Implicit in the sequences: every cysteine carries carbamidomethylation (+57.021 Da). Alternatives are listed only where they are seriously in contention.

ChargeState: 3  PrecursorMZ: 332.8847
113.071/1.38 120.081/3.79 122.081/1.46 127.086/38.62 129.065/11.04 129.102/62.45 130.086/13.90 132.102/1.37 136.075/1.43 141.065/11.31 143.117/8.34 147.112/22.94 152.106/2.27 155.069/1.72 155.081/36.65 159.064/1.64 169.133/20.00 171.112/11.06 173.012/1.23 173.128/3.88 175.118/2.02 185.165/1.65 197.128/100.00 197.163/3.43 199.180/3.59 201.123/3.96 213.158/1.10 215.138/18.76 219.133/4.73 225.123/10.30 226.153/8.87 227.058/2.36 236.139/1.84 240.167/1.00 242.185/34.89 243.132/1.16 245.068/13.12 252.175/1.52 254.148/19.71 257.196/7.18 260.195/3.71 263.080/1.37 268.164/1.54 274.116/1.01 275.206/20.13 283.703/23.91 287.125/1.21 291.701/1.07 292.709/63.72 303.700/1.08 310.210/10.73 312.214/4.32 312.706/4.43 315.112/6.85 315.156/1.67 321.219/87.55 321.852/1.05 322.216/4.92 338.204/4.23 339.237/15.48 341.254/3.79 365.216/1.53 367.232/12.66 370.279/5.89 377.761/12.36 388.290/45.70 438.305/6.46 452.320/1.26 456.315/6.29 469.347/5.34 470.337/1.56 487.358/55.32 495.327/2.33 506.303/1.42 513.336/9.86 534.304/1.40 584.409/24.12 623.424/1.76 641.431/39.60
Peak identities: 197.128 [int. PV]; 321.219 [y6++]; 292.709 [y5++]; 129.102 [y1-H2O]; 487.358 [y4]; 388.290 [y3]; 641.431 [y6]; 127.086 [int. GP-CO]; 155.081 [int. GP]; 242.185 [int. LK]; 584.409 [y5]; 147.112 [y1]; 275.206 [y2]; 169.133 [int. PV-CO]; 254.148 [int. GPV]; 215.138 [a2]; 130.086 [y1-NH3]; 367.232 [int. LGPV]; 377.761 [y7++]; 171.112 [int. LG]; 310.210 [int. PVL]; 225.123 [b2-H2O]; 143.117 [int. LG-CO]; 257.196 [y2-H2O]; 438.305 [int. PVLK]; 370.279 [y3-H2O]; 469.347 [y4-H2O]; 312.706 [y6-NH3++]; 338.204 [b3-H2O]; 341.254 [int. VLK]; 185.165 [int. VL-CO]; 268.164 [int. LGP]; 252.175 [y7+++]; 243.132 [b2]; 213.158 [int. VL]
Plausible peptides: {"ELLGPVLKK": 0.99}
Formula: C47H85N11O12
Calculated mass: 995.6379 Da
Bond coverage: 7 of 8
Source protein: Inositol hexakisphosphate kinase 2 (IP6K2, Q9UHH9)
Protein positions: 302-310
Protein's organism: Homo sapiens
Neutral mass: 995.632 Da

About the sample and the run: The analysed material came from Homo sapiens. Proteolysis was carried out with trypsin. MS2 fragmentation method: HCD.